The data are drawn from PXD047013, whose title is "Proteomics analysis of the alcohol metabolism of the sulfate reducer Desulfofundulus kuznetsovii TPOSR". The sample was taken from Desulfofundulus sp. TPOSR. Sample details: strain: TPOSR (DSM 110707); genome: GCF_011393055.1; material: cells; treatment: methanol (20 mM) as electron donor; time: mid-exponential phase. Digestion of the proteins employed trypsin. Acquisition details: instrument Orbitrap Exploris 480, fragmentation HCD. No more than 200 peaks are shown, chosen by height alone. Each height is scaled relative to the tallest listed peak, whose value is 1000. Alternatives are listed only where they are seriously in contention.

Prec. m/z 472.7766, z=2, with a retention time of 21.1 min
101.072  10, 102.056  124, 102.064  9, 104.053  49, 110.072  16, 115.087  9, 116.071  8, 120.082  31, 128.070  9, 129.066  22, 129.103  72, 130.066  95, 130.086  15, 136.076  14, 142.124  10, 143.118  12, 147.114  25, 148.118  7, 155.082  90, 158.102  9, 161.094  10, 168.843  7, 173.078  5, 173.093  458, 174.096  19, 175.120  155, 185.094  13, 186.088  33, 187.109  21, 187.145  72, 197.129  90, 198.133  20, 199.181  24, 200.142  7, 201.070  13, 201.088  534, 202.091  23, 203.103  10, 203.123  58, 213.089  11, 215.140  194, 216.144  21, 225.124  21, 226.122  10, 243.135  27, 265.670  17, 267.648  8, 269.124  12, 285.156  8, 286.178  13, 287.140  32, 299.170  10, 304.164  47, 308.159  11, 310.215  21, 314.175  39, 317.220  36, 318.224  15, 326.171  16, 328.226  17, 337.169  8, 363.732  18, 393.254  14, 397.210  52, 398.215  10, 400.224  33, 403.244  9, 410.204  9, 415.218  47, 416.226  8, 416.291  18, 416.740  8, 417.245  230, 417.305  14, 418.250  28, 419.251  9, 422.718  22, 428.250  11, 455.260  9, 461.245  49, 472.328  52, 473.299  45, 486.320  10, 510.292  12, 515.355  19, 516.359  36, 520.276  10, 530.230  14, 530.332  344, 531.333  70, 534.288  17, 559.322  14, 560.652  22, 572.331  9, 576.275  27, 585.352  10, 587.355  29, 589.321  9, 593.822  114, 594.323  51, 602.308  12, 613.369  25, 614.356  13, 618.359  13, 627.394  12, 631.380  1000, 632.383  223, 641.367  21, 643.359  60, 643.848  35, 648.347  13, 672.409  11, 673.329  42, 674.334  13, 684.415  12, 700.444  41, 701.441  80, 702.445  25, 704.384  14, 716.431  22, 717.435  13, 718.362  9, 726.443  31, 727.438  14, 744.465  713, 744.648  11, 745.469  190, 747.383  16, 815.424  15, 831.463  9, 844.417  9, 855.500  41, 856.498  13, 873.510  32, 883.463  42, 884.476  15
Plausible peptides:
  AEITIIER | confident, 99%
Chemical formula: C41H73N11O14
Monoisotopic mass: 943.5338 Da
Mass error: +5.1 ppm
Intensity explained: 70%
Source protein: NADPH-dependent 2,4-dienoyl-CoA reductase, sulfur reductase (SAMN02745219_01747, A0A1M6GIJ0)
Precursor neutral mass: 943.539 Da
Order not shown by the fragments: none
Annotated peaks: 631.380: y5 | 744.465: y6 | 201.088: b2 | 173.093: a2 | 530.332: y4 | 417.245: y3 | 632.383: y5 M+1 | 215.140: internal IT | 745.469: y6 M+1 | 175.120: y1 | 102.056: imm(E) | 197.129: internal IT-H2O | 187.145: internal IT-CO | 531.333: y4 M+1 | 397.210: b4-H2O | 304.164: y2 | 415.218: b4 | 855.500: y7-H2O | 314.175: b3 | 400.224: y3-NH3 | 873.510: y7 | 418.250: y3 M+1 | 243.135: internal EI | 613.369: y5-H2O | 202.091: b2 M+1 | 225.124: internal EI-H2O | 310.215: internal ITI-H2O | 216.144: internal IT M+1 | 198.133: internal IT-H2O M+1 | 174.096: a2 M+1 | 363.732: y6-H2O++ | 328.226: internal ITI | 265.670: y4++ | 614.356: y5-NH3 | 856.498: y7-H2O M+1 | 286.178: a3 | 510.292: b5-H2O | 428.250: y7-H2O++ | 398.215: b4-H2O M+1 | 419.251: y3 M+2 | 416.226: b4 M+1